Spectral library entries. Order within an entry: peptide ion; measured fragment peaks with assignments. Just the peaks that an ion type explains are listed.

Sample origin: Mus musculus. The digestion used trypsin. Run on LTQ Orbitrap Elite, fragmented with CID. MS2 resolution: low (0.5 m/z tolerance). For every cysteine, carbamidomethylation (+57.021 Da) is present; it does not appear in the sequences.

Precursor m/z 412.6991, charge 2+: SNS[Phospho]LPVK
343.17 <8> [y3] 363.28 <100> [prec-H3PO4 2+]
384.08 <7> [b4-H3PO4] 385.10 <1> [b4-H3PO4 13C]
403.95 <15> [prec-H2O 2+] 525.31 <2> [y5-H3PO4]
580.25 <2> [b6-H3PO4] 623.23 <5> [y5]
624.19 <1> [y5 13C]
Posterior probability: 95%